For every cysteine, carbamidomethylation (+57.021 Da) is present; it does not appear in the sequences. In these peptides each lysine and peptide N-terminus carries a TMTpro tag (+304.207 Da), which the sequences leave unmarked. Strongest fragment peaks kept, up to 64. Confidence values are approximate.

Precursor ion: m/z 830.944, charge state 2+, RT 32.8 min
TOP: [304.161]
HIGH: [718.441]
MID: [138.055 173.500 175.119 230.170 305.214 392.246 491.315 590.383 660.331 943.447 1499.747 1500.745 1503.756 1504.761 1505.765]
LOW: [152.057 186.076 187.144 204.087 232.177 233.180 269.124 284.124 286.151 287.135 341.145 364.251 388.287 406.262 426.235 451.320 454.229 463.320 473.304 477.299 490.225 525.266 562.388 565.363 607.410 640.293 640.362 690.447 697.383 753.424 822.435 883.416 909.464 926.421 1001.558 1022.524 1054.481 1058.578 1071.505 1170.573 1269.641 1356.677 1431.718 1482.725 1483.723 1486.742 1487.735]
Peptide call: SVVQPGEGIADER
P(correct): 0.99
Modified residues: only the fixed ones
Chemical formula: C64[13C]7H118N18[15N]2O25
Calculated mass: 1659.8753 Da
Share of listed intensity explained: 60%
Observed mass: 1659.873 Da
Residues the ladder does not order: P5-E7, A10-D11
Marked peaks: y1 175.119 | internal PGE 284.124 | y2-H2O 286.151 | y2-NH3 287.135 | y2 304.161 | cleaved tag 305.214 | internal PGEG 341.145 | a1 364.251 | b1 392.246 | internal PGEGI 454.229 | a2 463.320 | b2-H2O 473.304 | y4 490.225 | b2 491.315 | internal PGEGIA 525.266 | a3 562.388 | b3 590.383 | y6 660.331 | a4 690.447 | b4 718.441 | parent-NH3++ 822.435 | y9-NH3 926.421 | y9 943.447 | b7 1001.558 | y10-NH3 1054.481 | b8 1058.578 | y10 1071.505 | y11 1170.573 | y12 1269.641

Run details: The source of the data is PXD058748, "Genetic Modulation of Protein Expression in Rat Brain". Taxonomy: Rattus norvegicus. Cleaved with trypsin. Acquired on Orbitrap Fusion with HCD.